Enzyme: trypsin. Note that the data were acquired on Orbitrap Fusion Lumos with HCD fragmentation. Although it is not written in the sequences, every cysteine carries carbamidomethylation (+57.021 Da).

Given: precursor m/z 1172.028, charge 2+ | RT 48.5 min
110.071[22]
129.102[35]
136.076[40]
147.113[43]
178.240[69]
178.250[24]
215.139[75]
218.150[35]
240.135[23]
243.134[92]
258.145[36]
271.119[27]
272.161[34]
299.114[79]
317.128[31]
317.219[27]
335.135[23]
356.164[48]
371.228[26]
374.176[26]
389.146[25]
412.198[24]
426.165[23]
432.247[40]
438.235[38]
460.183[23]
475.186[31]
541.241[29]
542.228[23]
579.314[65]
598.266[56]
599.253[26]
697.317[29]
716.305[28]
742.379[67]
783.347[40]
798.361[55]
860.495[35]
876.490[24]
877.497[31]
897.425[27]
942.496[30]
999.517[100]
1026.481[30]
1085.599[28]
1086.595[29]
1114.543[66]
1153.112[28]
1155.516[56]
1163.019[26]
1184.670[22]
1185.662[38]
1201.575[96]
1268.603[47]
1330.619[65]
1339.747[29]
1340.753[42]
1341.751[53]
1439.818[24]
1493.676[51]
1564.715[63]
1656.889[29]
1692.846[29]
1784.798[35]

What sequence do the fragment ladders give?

The precursor sits at m/z 1172.028 with charge 2+, so the neutral mass is 2342.041 Da.

From a start of water plus a proton (19.018), the y ions read from the C-terminal end:
y1 147.113: +128.095 = K
y2 218.150: +71.037 = A
y3 317.219: +99.069 = V
y4 432.247: +115.028 = D
y5 579.314: +147.067 = F
y6 742.379: +163.065 = Y
y8 942.496: +200.117 = a gap that may be L/I + S, or T + V (this step gives no order)
y9 999.517: +57.021 = G
y10 1114.543: +115.026 = maybe D
y11 1201.575: +87.032 = S
y12 1330.619: +129.044 = E
y13 1493.676: +163.057 = Y
y14 1564.715: +71.039 = A
y16 1784.798: +220.083 = a gap that may be G + Y (this step gives no order)
Between the last y ion and the whole peptide (MH+): 558.25 = residues left unassigned

From a start of one proton (1.007), the b ions read from the N-terminal end:
b2 243.134: +242.127 = a gap that may be E + L/I, or K + N (this step gives no order)
b3 374.176: +131.042 = M

The complement of y 1784.798 lies 185.08 from b 374.176: a gap that may be A + N, or G + Q (this step gives no order)

Sequence with mass gaps: <242.127>M<185.08><220.083>AYES<115.026>G<200.117>YFDVAK.

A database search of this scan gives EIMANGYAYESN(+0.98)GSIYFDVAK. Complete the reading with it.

EI weighs 242.127, for the gap of 242.127.
AN weighs 185.080, for the gap of 185.08.
GY weighs 220.085, for the gap of 220.083.
N(+0.98) weighs 115.027, for the gap of 115.026.
SI weighs 200.116, for the gap of 200.117.
Whole peptide: calculated 2342.041 Da, measured 2342.041.

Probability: 99%
Peak annotations: 147.113 [y1 +K]; 218.150 [y2 +A]; 317.219 [y3 +V]; 432.247 [y4 +D]; 579.314 [y5 +F]; 742.379 [y6 +Y]; 942.496 [y8 +SI]; 999.517 [y9 +G]; 1114.543 [y10 +N(+0.98)]; 1201.575 [y11 +S]; 1330.619 [y12 +E]; 1493.676 [y13 +Y]; 1564.715 [y14 +A]; 1784.798 [y16 +GY]; 243.134 [b2 +EI]; 374.176 [b3 +M]; 129.102 [y1-H2O]; 356.164 [b3-H2O]; 541.241 [b5-H2O]; 542.228 [b5-NH3]; 598.266 [b6-H2O]; 599.253 [b6-NH3]; 215.139 [a2]; 1163.019 [prec-H2O++]; 240.135 [internal GSI-H2O]; 258.145 [internal GSI]; 317.128 [internal MAN]; 335.135 [internal NGY]; 426.165 [internal YFD]; 136.076 [immonium Y]